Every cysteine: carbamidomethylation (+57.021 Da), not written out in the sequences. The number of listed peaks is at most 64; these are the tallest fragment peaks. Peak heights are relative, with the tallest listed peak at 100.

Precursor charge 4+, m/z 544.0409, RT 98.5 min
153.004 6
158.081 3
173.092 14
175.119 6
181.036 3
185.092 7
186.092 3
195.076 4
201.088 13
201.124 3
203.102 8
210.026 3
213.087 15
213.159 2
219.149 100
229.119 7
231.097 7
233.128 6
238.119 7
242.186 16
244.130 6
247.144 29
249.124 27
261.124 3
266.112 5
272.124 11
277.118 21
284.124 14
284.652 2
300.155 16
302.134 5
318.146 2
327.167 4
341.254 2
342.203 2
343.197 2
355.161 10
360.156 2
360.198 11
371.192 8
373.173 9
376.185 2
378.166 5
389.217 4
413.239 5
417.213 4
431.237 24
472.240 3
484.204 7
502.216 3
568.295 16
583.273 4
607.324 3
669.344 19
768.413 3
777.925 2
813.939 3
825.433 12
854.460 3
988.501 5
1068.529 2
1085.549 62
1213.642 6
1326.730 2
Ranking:
1) VFETAAEVLKPYGVTHAGQR (prob. 0.99)
Modifications: none | Monoisotopic mass: 2172.1328 Da | Explained intensity: 87% | Bonds covered: 14 of 19 | Protein: Uncharacterized protein (LtaPh_1612200, A0A640KCQ4) | Residues: 597-616 | Taxon: Leishmania tarentolae | Measured neutral mass: 2172.134 Da | Stretches of unproven order: V1-F2, T4-A6, E7-V8, G18-Q19
Fragment ions: 175.12 [y1] | 360.20 [y3] | 431.24 [y4] | 568.30 [y5] | 284.65 [y5++] | 669.34 [y6] | 768.41 [y7] | 825.43 [y8] | 988.50 [y9] | 1085.55 [y10] | 1213.64 [y11] | 607.32 [y11++] | 1326.73 [y12] | 777.93 [y14++] | 247.14 [b2] | 376.19 [b3] | 1068.53 [y10-NH3] | 219.15 [a2] | 173.09 [int. TA] | 201.09 [int. AE] | 201.12 [int. VT] | 203.10 [int. ET-CO] | 213.09 [int. ET-H2O] | 213.16 [int. VL] | 229.12 [int. EV] | 231.10 [int. ET] | 233.13 [int. PY-CO] | 242.19 [int. LK] | 244.13 [int. TAA] | 249.12 [int. FE-CO] | 261.12 [int. PY] | 272.12 [int. AAE] | 277.12 [int. FE] | 284.12 [int. ETA-H2O] | 300.16 [int. AEV] | 302.13 [int. ETA] | 318.15 [int. PYG] | 341.25 [int. VLK] | 342.20 [int. EVL] | 360.16 [int. FET-H2O] | 371.19 [int. AAEV] | 373.17 [int. ETAA] | 378.17 [int. FET] | 389.22 [int. KPY] | 413.24 [int. AEVL] | 417.21 [int. PYGV]

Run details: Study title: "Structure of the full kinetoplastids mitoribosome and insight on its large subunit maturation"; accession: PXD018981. Species listed for the study: Leishmania tarentolae and Trypanosoma cruzi cruzi. Peptides were produced with trypsin as the protease. Which instrument? Q Exactive.